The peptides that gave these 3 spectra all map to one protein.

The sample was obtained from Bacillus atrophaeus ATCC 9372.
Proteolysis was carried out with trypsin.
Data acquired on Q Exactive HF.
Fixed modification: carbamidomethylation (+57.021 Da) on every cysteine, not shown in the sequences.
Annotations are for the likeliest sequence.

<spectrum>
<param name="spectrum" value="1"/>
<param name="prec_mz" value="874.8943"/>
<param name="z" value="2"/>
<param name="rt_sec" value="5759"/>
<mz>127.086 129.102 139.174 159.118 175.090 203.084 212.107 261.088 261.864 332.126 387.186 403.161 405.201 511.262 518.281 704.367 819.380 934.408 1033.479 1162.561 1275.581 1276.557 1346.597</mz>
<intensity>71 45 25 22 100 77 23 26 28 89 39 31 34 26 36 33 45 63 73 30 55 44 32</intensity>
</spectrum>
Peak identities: 175.090 -> a2, 332.126 -> b3, 203.084 -> b2, 1033.479 -> y8, 934.408 -> y7, 1275.581 -> y10, 819.380 -> y6, 129.102 -> y1-H2O, 387.186 -> y3-H2O, 518.281 -> y4, 405.201 -> y3, 704.367 -> y5, 1346.597 -> y11, 403.161 -> b4, 261.088 -> internal ME
First choice: AMEAANQVDDWIEEK
Assignment confidence: almost certain, 99%

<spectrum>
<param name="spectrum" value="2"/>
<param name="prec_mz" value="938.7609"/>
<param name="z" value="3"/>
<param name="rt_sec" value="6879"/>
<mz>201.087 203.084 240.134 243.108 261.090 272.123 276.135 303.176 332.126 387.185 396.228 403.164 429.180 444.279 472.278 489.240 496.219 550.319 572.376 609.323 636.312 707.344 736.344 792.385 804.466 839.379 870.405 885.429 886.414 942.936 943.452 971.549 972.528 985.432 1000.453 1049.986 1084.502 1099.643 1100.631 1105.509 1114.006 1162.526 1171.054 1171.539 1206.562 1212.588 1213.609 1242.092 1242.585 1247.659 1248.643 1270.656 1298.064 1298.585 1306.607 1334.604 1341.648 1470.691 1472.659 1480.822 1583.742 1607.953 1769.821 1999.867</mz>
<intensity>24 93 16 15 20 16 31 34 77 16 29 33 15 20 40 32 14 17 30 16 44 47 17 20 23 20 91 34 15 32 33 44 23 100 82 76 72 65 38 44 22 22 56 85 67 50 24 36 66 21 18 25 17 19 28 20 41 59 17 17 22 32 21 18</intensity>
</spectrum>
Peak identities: 985.432 -> y8, 203.084 -> b2, 870.405 -> y7, 1000.453 -> y16++, 332.126 -> b3, 1049.986 -> y17++, 1084.502 -> y9, 1206.562 -> y20++, 1242.585 -> y21++ M+1, 1470.691 -> y12, 1171.054 -> y19++, 1212.588 -> y10, 707.344 -> y6, 636.312 -> y5, 1105.509 -> y18-NH3++, 1341.648 -> y11, 1242.092 -> y21++, 885.429 -> y14++, 303.176 -> y2, 403.164 -> b4, 489.240 -> y4, 942.936 -> y15++, 276.135 -> internal AFG, 1306.607 -> y22++, 201.087 -> internal EA, 1114.006 -> y18++, 1583.742 -> y13, 1162.526 -> y19-NH3++, 1769.821 -> y14, 792.385 -> y13++, 261.090 -> internal ME, 1999.867 -> y16, 1298.064 -> y22-NH3++, 387.185 -> internal EEK, 272.123 -> internal EAA, 243.108 -> internal NQ
First choice: AMEAANQVDDWIEEKVDYAFGEQR
Assignment confidence: almost certain, 99%

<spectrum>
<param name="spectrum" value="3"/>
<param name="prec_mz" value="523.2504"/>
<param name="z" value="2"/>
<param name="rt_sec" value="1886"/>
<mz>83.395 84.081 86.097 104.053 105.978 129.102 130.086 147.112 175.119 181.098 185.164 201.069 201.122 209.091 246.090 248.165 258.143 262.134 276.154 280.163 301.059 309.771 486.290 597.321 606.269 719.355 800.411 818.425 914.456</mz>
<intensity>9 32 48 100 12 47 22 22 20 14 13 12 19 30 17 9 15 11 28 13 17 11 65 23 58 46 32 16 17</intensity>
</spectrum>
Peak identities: 104.053 -> imm(M), 486.290 -> y4, 86.097 -> imm(L/I), 129.102 -> y1-H2O, 800.411 -> y7, 84.081 -> imm(K-NH3), 276.154 -> y2, 597.321 -> y5-NH3, 147.112 -> y1, 130.086 -> y1-NH3, 914.456 -> y8, 246.090 -> b2, 258.143 -> y2-H2O
First choice: MNDAQPLEK
Assignment confidence: almost certain, 99%

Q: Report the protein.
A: Protein-arginine kinase (mcsB, A0ABM5M3K4).

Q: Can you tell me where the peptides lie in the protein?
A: MNDAQPLEK (77-85), AMEAANQVDDWIEEK (138-152), AMEAANQVDDWIEEKVDYAFGEQR (138-161).

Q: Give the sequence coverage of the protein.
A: 9% coverage, from 33 of 363 residues.